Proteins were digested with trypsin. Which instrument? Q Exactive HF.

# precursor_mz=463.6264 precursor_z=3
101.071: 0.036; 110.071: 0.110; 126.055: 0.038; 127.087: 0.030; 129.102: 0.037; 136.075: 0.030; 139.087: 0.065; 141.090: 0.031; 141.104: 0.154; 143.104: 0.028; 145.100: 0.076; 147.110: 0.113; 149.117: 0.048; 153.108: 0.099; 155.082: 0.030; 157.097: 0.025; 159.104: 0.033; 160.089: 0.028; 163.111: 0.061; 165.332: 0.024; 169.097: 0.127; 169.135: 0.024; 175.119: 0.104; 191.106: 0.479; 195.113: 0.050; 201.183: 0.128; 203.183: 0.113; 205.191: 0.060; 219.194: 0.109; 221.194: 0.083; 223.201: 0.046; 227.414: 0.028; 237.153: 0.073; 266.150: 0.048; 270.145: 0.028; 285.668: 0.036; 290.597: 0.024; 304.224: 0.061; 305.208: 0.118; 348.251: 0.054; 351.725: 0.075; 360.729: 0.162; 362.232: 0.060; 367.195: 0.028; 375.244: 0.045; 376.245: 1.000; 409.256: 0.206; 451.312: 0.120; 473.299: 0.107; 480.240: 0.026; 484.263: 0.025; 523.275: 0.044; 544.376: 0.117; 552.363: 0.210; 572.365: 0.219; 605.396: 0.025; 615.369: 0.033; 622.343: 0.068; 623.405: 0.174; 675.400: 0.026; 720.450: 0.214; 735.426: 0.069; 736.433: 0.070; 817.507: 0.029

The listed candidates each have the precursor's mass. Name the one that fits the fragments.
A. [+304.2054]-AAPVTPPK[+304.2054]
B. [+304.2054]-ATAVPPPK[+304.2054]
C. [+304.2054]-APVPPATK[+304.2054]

Best fit: C

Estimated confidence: firm, 99%
Assignments: 169.097 is internal PA, 195.113 is internal PP, 266.150 is internal PPA, 270.145 is internal PAT, 305.208 is whole tag, 348.251 is a1, 351.725 is y4-18^2+, 360.729 is y4^2+, 367.195 is internal PPAT, 376.245 is b1, 409.256 is y5^2+, 451.312 is y1, 473.299 is b2, 544.376 is a3, 552.363 is y2, 572.365 is b3, 605.396 is y3-18, 623.405 is y3, 720.450 is y4, 817.507 is y5